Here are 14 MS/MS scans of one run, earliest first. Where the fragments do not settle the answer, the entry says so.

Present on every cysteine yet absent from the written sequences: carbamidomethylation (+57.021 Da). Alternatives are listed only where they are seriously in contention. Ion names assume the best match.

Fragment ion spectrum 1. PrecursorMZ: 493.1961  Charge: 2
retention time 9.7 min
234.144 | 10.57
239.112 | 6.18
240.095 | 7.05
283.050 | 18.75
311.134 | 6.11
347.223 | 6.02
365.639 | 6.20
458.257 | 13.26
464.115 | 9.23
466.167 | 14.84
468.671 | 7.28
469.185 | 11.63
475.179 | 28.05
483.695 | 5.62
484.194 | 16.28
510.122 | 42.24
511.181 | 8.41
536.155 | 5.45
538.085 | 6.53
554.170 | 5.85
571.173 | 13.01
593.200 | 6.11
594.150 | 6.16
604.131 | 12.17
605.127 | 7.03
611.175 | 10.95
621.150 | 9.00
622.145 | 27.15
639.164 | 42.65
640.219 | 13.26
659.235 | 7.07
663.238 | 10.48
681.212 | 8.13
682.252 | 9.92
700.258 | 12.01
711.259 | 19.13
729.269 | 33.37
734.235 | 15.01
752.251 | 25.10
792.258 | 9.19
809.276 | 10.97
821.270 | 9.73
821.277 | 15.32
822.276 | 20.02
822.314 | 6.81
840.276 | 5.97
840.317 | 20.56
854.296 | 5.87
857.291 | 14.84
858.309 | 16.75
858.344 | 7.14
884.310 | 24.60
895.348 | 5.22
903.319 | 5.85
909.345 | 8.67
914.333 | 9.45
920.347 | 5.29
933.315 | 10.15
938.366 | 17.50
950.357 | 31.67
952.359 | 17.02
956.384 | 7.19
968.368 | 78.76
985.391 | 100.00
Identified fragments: 985.39 p; 639.16 b5; 510.12 b4; 729.27 y6; 622.15 b5-NH3; 752.25 b6; 840.32 y7-NH3; 711.26 y6-H2O; 484.19 p-H2O^2; 734.24 b6-H2O; 458.26 y4-H2O; 640.22 y5-H2O; 234.14 y2; 821.27 b7-H2O; 621.15 b5-H2O; 240.10 b2-NH3; 239.11 b2-H2O; 311.13 b3-NH3; 347.22 y3
Peptide call: QQAEEISK, carrying an iron(III) ion in place of three protons (+52.911 Da) at an undetermined site
Confidence: fairly high, 90%
Source protein: Large ribosomal subunit protein bL12 (rplL, B8GZW2)

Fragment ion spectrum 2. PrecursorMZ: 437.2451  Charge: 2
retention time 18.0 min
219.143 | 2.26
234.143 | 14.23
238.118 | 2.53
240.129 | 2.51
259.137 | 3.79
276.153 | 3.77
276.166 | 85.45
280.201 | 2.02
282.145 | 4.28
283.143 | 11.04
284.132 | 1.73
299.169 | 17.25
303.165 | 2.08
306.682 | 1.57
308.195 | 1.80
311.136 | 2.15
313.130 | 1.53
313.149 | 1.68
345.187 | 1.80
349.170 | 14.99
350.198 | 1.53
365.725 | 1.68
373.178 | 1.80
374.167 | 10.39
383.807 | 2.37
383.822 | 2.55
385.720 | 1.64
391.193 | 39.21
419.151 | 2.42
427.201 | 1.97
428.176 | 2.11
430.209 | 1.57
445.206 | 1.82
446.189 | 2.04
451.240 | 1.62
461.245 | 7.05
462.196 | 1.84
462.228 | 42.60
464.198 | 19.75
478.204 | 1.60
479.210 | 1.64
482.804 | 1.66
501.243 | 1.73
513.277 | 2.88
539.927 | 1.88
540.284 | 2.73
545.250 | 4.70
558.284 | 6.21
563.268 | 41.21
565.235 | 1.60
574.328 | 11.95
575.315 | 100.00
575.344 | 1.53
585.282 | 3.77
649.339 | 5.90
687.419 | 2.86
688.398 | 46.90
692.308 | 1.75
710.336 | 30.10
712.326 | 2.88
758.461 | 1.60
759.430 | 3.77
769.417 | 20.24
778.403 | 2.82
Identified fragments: 575.32 y5; 276.17 y2; 688.40 y6; 462.23 y4; 391.19 y3; 299.17 b3; 374.17 y3-NH3; 558.28 y5-NH3; 282.15 b3-NH3; 259.14 y2-NH3; 759.43 y7; 445.21 y4-NH3; 373.18 y3-H2O
Peptide call: NAILAN[+0.9840]TR
Confidence: high, 99%
Source protein: TonB-dependent outer membrane receptor ChvT (chvT, A0A0H3CCA6)

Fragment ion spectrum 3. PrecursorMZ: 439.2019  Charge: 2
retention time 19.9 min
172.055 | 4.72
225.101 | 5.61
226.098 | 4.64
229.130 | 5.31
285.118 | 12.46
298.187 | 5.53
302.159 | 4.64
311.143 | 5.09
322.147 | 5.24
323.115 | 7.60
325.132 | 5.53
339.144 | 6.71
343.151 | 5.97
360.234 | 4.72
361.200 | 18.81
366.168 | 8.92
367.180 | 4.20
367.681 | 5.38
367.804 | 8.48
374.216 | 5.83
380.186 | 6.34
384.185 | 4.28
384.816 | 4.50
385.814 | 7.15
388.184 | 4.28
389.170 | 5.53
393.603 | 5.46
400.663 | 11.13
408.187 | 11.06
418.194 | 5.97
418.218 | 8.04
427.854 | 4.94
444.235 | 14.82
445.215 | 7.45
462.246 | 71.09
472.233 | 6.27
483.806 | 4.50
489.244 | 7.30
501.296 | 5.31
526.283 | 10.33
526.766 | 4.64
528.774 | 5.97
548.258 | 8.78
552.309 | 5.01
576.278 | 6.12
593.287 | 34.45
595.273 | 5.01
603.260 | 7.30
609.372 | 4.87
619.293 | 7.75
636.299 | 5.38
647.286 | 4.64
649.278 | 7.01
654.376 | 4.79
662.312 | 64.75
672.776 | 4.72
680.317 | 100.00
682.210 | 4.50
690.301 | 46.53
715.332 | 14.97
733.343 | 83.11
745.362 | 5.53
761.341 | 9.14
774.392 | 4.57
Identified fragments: 733.34 y6; 462.25 y3; 662.31 y5; 593.29 y4; 361.20 y2; 715.33 y6-H2O; 444.24 y3-H2O; 285.12 b4; 445.22 y3-NH3; 367.18 y6^2
Peptide call: GSAS[-18.0106]MTWR
Confidence: fairly high, 85%
Source protein: TonB-dependent outer membrane receptor (CCNA_01034, A0A0H3C8G9)

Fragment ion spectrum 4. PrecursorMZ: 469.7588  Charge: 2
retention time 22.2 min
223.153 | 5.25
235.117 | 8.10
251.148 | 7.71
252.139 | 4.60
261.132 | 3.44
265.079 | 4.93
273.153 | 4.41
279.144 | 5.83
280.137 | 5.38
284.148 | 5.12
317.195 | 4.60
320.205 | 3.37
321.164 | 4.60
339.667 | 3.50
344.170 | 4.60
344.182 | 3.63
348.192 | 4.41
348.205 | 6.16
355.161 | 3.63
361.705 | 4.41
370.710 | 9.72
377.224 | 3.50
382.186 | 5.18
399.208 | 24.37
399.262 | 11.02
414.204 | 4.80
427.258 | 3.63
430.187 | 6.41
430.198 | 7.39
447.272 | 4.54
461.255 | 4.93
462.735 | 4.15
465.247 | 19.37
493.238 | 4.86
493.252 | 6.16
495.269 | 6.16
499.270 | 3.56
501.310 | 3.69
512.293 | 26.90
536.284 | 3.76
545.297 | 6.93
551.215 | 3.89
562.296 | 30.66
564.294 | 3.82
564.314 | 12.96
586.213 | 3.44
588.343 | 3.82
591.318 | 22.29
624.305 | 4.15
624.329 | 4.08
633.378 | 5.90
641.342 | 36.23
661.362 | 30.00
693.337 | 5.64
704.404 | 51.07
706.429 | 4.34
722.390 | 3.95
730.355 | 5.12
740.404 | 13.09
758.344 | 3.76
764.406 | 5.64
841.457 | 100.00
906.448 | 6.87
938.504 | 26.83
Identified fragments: 841.46 y7; 704.40 y6; 562.30 b5; 661.36 b6; 591.32 y5; 465.25 internal-HIVD; 235.12 b2; 348.21 b3; 461.26 p-NH3^2; 447.27 b4; 427.26 internal-IVDV; 377.22 y3; 261.13 y2-NH3; 320.21 a3
Peptide call: PHIVDVMK
Confidence: high, 99%
Source protein: Carbamoyl phosphate synthase large chain (carB, Q9A4D6)

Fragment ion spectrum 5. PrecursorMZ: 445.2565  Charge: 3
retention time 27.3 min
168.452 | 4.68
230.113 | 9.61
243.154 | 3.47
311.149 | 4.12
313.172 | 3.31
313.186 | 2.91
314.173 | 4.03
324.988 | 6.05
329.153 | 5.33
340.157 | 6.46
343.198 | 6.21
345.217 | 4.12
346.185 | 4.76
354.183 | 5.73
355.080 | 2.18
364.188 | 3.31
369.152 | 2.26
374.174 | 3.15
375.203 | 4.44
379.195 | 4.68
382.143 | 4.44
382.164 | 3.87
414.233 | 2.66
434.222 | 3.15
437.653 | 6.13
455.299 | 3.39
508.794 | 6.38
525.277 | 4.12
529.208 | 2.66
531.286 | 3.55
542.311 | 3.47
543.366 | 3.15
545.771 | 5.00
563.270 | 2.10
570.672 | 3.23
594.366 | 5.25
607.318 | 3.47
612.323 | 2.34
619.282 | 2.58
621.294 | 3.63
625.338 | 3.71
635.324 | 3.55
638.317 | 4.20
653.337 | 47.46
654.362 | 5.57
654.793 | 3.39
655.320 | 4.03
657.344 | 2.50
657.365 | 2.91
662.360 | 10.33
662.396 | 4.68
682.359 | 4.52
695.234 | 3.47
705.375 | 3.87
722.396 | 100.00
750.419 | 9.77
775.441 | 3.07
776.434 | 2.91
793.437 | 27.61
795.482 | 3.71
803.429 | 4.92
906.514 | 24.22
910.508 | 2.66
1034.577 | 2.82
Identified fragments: 722.40 y7; 793.44 y8; 906.51 y9; 230.11 internal-TQ; 508.79 y10-H2O^2; 343.20 internal-TQL; 329.15 y3-NH3; 594.37 b6-H2O; 346.19 y3; 525.28 y5-NH3; 705.38 y7-NH3; 625.34 y6; 542.31 y5; 313.17 y6^2; 775.44 b8-NH3; 313.19 internal-QLA; 1034.58 y10; 414.23 internal-TQLA
Peptide call: VVTQLAPT[-18.0106]PVGNR
Confidence: fairly high, 90%
Source protein: TonB-dependent receptor (CCNA_02910, A0A0H3CBS1)

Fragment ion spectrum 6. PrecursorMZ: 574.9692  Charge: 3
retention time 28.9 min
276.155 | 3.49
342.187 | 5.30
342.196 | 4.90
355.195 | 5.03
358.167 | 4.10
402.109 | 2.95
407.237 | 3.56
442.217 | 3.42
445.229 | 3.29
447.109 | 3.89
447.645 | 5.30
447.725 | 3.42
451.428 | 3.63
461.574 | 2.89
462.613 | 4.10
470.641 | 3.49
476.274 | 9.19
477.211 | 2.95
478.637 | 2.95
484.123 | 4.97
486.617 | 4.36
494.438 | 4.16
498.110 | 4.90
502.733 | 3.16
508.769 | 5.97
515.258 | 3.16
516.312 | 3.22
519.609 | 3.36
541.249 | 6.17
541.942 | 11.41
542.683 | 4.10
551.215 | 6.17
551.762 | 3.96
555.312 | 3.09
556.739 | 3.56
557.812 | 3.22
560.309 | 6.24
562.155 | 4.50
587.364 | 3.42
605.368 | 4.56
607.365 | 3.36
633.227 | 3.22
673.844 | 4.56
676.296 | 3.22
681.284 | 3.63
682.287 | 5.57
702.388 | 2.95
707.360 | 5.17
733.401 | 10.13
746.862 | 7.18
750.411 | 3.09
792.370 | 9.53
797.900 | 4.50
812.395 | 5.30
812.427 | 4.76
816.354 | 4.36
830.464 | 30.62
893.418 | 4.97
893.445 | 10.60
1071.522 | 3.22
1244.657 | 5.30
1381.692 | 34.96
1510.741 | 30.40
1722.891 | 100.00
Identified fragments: 1722.89 p; 1381.69 y12; 830.46 y7; 1510.74 y13; 893.45 b8; 733.40 y6; 476.27 y4; 746.86 y13-H2O^2; 508.77 y9^2; 1244.66 y11; 707.36 b6; 342.20 b3; 812.43 y14^2; 673.84 b12^2; 276.16 y2; 555.31 internal-PEKVT
Peptide call: VIEHLDADPEKVTEK
Confidence: high, 99%
Source protein: Acyl carrier protein (acpP, B8GVP4)

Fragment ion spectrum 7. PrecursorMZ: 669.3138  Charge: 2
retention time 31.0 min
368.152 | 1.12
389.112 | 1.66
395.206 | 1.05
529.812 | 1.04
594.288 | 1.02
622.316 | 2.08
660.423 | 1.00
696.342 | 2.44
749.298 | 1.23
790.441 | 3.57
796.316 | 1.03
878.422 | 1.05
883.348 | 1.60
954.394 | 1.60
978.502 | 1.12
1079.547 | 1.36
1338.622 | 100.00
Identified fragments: 790.44 y7; 1079.55 y10; 978.50 y9
Peptide call: M[+15.9949]E[-18.0106]TGMSLLNSTR
Confidence: very low, 35%

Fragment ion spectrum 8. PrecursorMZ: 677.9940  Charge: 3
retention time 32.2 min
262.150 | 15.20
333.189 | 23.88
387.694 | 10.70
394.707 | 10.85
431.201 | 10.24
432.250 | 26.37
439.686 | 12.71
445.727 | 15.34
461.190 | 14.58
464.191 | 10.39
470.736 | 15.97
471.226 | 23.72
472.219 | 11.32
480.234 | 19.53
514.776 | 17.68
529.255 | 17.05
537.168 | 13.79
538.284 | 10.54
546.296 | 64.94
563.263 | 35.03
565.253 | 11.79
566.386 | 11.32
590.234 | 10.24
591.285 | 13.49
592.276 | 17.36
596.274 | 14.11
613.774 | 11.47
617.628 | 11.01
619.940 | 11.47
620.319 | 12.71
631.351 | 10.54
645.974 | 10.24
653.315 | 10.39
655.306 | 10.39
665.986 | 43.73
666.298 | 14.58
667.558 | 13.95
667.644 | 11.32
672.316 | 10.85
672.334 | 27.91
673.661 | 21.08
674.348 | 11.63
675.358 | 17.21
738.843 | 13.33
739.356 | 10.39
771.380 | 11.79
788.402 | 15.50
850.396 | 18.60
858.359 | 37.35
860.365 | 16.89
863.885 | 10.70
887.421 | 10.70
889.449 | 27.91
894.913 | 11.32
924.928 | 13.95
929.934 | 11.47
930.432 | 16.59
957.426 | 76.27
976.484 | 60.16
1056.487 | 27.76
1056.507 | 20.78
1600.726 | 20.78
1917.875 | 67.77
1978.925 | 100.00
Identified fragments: 957.43 b9; 546.30 y5; 976.48 y9; 858.36 b8; 889.45 y8; 1056.49 b10; 432.25 y4; 333.19 y3; 1600.73 b15; 480.23 y9-NH3^2; 788.40 y7; 262.15 y2; 738.84 y13^2; 771.38 y7-NH3; 674.35 y6; 394.71 y7^2; 672.32 p-NH3^3; 538.28 y10^2
Peptide call: LANGSIDYVVSTNQNVASR, carrying an aluminium ion in place of three protons (+23.958 Da) at an undetermined site
Confidence: fairly high, 90%
Source protein: TonB-dependent receptor (CCNA_02910, A0A0H3CBS1)

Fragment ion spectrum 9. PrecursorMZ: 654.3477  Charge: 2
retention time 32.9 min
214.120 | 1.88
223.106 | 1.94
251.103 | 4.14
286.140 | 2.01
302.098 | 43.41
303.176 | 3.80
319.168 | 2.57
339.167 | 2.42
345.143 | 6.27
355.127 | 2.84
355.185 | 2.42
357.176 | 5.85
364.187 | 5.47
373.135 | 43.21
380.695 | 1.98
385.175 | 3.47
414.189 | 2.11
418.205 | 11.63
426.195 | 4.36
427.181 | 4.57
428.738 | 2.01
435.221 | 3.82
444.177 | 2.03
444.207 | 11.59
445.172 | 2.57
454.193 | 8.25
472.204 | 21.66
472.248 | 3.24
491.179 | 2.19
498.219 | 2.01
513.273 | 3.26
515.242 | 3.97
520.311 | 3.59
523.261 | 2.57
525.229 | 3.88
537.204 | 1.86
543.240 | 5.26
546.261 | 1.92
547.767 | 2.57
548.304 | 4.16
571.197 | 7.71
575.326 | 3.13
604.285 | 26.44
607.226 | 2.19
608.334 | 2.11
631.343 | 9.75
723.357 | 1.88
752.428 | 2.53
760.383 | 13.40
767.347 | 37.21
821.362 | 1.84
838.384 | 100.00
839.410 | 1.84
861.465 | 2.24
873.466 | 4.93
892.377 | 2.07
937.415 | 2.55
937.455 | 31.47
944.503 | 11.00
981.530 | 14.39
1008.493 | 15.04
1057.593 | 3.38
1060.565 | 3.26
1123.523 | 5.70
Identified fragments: 760.38 y8; 944.50 y10; 631.34 y7; 364.19 b3; 873.47 y9; 548.30 b5; 251.10 b2; 435.22 b4; 520.31 a5; 1057.59 y11; 380.70 y8^2; 223.11 a2
Peptide call: SYLALEGGVEAAK
Confidence: low, 60%

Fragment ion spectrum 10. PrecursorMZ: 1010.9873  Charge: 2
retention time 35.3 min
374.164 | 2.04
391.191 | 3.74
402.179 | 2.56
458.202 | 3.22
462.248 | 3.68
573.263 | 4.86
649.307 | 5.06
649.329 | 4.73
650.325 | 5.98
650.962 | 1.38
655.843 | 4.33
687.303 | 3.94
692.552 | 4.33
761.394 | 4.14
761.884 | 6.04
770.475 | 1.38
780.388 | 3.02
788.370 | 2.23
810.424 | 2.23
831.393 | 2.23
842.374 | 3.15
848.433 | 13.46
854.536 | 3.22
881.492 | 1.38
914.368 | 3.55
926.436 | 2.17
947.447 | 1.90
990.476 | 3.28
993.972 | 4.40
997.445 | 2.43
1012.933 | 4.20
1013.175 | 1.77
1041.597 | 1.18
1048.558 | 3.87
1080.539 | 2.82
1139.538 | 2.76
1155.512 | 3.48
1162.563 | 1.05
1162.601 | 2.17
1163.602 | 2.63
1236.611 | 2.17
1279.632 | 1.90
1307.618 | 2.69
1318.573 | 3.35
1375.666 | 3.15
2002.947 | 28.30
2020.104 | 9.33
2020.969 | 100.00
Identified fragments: 2020.97 p; 848.43 y7; 573.26 b6; 761.39 y6; 687.30 b7; 1048.56 y9; 462.25 y3; 842.37 b9-NH3; 1163.60 y10+i; 831.39 y7-NH3; 1162.60 y10; 374.16 b4
Peptide call: TGSQQANTANTVSLDAWTR
Confidence: fairly high, 90%
Source protein: TonB-dependent receptor (CCNA_03023, A0A0H3CAJ6)

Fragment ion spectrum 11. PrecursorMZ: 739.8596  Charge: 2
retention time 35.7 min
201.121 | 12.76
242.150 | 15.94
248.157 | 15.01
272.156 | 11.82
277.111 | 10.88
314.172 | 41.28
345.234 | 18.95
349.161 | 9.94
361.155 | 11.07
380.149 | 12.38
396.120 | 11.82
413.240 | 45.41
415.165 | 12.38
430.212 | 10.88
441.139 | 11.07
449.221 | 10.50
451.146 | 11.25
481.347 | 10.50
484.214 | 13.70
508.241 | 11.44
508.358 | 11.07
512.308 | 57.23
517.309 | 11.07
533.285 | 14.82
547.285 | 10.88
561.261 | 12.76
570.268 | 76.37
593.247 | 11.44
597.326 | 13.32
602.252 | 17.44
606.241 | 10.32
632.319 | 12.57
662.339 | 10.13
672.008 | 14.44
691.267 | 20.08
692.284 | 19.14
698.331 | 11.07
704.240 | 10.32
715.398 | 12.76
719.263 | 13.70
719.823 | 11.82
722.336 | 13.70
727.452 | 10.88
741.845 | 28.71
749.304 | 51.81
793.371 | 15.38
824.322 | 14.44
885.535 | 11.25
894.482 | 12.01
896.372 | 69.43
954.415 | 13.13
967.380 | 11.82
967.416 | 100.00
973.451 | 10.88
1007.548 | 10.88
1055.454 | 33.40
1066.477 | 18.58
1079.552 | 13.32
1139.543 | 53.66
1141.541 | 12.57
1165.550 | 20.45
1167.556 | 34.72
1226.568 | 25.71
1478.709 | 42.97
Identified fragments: 967.42 y9; 896.37 y8; 512.31 b5; 749.30 y7; 413.24 b4; 1478.71 p; 314.17 b3; 1165.55 y11; 692.28 y6; 1066.48 y10; 484.21 y9^2; 430.21 y4-H2O
Peptide call: AIEVVAFGDEEGSR
Confidence: fairly high, 90%
Source protein: N-carbamoyl-L-amino acid hydrolase (CCNA_02686, A0A0H3CAG9)

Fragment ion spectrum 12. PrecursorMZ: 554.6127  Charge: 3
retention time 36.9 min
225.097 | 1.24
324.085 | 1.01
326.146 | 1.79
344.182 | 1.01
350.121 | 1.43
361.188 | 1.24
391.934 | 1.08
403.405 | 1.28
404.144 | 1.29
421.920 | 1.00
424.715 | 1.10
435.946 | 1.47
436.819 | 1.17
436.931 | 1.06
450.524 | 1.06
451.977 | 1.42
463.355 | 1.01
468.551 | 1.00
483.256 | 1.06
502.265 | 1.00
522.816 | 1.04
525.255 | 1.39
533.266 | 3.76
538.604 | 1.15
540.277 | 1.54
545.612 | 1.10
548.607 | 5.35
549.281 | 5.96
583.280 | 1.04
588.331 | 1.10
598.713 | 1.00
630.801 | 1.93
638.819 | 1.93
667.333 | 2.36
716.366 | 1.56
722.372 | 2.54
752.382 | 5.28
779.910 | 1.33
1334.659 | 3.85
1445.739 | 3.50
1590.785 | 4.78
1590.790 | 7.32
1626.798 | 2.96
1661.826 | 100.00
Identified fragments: 1661.83 p; 1590.79 y15; 548.61 p-H2O^3; 752.38 y14^2; 667.33 y12^2; 638.82 y11^2; 525.26 y9^2
Peptide call: ASGLGLNPVVEGQNLR plus a calcium ion in place of two protons (+37.947 Da), site not determined
Confidence: low, 40%

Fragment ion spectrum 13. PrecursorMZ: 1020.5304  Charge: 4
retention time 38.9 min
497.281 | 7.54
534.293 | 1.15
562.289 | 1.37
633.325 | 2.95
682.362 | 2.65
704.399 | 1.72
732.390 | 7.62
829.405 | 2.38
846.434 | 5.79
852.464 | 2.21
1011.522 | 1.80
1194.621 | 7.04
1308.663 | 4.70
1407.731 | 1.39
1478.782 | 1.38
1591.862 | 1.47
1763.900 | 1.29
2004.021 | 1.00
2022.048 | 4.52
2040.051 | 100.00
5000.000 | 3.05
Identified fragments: 2040.05 y20-H2O; 846.43 b17-H2O^2; 2022.05 b20; 1011.52 b20^2; 1763.90 b35^2; 2004.02 b20-H2O
Peptide call: GGVALSPASIRNT[-18.0106]M[+15.9949]QDLAQLGLLDAPHTSAGRMPTHAGLR
Confidence: very low, 10%
Also possible: GGVALS[-18.0106]PASIRNTM[+15.9949]QDLAQLGLLDAPHTSAGRMPTHAGLR - very low, 5%; GGVALSPAS[-18.0106]IRNTM[+15.9949]QDLAQLGLLDAPHTSAGRMPTHAGLR - very low, 5%; GGVALSPASIRNTM[+15.9949]QD[-18.0106]LAQLGLLDAPHTSAGRMPTHAGLR - very low, 5%

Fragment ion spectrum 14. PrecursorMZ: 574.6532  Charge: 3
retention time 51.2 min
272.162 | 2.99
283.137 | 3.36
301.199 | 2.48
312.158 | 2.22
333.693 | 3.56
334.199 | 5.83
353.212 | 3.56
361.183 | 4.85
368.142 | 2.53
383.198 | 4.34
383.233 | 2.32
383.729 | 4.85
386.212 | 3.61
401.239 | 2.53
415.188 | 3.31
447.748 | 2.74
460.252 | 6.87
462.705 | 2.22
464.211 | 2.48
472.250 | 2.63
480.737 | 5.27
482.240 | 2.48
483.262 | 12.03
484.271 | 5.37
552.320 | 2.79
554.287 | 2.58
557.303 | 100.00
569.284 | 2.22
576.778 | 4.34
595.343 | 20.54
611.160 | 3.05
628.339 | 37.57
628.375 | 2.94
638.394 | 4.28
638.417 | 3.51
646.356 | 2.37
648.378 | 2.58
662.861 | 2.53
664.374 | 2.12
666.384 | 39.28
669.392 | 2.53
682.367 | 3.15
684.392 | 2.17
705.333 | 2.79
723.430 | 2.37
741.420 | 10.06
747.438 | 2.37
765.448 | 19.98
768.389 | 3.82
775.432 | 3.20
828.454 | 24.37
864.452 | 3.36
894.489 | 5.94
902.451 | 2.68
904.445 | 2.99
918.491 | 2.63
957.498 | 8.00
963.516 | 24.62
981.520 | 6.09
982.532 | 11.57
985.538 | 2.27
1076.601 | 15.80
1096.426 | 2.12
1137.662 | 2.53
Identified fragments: 557.30 y5; 666.38 b7; 628.34 y6; 963.52 b10-H2O; 828.45 y8; 595.34 b6; 765.45 b8; 1076.60 b11-H2O; 741.42 y7; 957.50 y9; 460.25 y4; 981.52 b10; 894.49 b9; 361.18 y3; 353.21 b4; 272.16 internal-SLA; 747.44 b8-H2O
Peptide call: PALAELAVESLAPVGER
Confidence: high, 99%
Source protein: Tryptophan--tRNA ligase (trpS, Q9AC05)

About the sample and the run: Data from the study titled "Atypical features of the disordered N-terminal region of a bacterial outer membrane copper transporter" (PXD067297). Sample species: Caulobacter vibrioides NA1000. Experimental condition: strain: NA1000; medium: PYE. The protein sample was treated with trypsin for digestion. Data acquired on timsTOF Pro.